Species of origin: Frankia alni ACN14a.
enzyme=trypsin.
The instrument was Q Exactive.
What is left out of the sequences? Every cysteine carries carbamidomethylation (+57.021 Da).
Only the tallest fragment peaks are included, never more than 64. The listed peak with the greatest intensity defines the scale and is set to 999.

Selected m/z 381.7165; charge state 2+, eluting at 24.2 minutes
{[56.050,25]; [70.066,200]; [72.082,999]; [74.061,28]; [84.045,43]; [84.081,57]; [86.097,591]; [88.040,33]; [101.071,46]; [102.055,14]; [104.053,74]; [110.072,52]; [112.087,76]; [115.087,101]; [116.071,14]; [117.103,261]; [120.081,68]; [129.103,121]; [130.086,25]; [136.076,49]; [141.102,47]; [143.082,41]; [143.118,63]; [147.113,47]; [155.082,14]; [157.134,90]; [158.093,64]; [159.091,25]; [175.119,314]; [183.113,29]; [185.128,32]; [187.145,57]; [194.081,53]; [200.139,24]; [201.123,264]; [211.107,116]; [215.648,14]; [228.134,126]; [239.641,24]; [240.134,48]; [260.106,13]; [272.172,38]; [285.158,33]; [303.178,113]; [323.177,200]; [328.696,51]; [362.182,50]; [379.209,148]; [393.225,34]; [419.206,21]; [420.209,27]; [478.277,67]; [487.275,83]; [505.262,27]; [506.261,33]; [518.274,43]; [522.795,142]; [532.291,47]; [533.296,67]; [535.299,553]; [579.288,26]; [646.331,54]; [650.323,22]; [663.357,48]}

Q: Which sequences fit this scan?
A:
#1 VQGVGFR, confident

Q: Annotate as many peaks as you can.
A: 72.082 Imm-V | 535.299 y(5) | 175.119 y(1) | 379.209 y(3) | 228.134 b(2) | 211.107 b(2)-NH3 | 112.087 Imm-R-NH3 | 120.081 Imm-F | 478.277 y(4) | 158.093 y(1)-NH3 | 646.331 y(6)-NH3 | 362.182 y(3)-NH3 | 663.357 y(6) | 101.071 Imm-Q | 84.045 Imm-Q-NH3 | 518.274 y(5)-NH3 | 285.158 b(3) | 239.641 y(4)(2+) | 200.139 a(2)

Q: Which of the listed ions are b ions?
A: b2 and b3.